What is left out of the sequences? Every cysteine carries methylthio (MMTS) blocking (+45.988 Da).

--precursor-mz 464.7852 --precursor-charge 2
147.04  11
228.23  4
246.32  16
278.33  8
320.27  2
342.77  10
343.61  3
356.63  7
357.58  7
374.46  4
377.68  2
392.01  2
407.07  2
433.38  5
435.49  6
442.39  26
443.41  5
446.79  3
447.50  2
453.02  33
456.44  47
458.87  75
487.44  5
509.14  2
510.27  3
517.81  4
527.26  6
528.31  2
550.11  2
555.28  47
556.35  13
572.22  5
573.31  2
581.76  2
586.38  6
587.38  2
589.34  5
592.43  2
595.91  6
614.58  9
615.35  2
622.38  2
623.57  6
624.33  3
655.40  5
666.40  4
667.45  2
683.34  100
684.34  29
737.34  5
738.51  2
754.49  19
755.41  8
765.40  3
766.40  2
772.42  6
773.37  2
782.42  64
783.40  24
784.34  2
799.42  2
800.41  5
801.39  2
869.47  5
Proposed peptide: RGEVIQVK
Conf.: 90%
Molecular formula: C40H73N13O12 | Theoretical neutral mass: 927.5502 Da | Precursor error: +6.1 ppm | Matched intensity: 58% | Bonds covered: 6 of 7 | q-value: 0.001 | Source protein: Inorganic pyrophosphatase (BEMITA_LOCUS9776, A0A9P0CAM6) | Position in protein: 87-94 | Taxon: Bemisia tabaci | Neutral mass: 927.556 Da | Order not fixed by the main ion series: G2-E3
Fragment assignments:
mz,ion
147.04,y1
246.32,y2
487.44,y4
586.38,y5
772.42,y7
442.39,b4
555.28,b5
278.33,b5++
683.34,b6
782.42,b7
228.23,y2-H2O
666.40,b6-NH3
765.40,b7-NH3
527.26,a5
655.40,a6
754.49,y7-H2O or a7
443.41,b4 iso1
556.35,b5 iso1
587.38,y5 iso1
667.45,b6-NH3 iso1
684.34,b6 iso1
773.37,y7 iso1
783.40,b7 iso1

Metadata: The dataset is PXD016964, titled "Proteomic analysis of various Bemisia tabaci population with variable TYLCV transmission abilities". Species of origin: Bemisia tabaci. Sample details: material: whole adult insects; medium: cotton seedlings. Enzyme: trypsin. Instrument of acquisition: LTQ Orbitrap Velos. The fragment scans are low resolution (about ±0.5 m/z).